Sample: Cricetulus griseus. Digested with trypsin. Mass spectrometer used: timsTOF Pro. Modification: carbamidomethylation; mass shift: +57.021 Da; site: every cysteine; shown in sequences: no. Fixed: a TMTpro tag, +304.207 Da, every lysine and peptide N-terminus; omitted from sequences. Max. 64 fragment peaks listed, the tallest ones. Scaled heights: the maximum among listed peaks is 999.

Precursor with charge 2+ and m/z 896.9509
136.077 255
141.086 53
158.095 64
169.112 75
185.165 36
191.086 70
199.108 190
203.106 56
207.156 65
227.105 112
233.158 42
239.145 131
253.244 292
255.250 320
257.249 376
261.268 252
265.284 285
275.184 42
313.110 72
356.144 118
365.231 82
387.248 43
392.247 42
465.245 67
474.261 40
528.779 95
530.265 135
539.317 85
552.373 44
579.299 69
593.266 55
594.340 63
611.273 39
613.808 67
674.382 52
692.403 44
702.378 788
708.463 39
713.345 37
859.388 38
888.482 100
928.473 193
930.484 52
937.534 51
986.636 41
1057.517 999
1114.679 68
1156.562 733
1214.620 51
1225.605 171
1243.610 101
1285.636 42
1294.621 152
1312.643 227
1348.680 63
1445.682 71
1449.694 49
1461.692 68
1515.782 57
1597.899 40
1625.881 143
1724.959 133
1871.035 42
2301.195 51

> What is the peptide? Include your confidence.
SFYPEEVSSMVLT
Conf.: 0.99

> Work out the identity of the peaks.
imm. Y (136.08), internal-PE-CO (199.11), internal-PE (227.11), internal-PEE (356.14), b1 (392.25), b2 (539.32), a3 (674.38), b3 (702.38), b5 (928.47), b6 (1057.52), b8-H2O (1225.61), b8 (1243.61), b9-H2O (1312.64), b10 (1461.69)

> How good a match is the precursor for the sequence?
Theoretical m/z = 896.9535, thus error = -3.0 ppm.

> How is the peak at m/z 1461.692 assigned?
m/z 1461.692 represents b10, namely the first 10 residues (SFYPEEVSSM), charge 1+.

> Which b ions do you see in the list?
b1, b2, b3, b5, b6, b8 and b10.

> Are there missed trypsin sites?
Count: 0.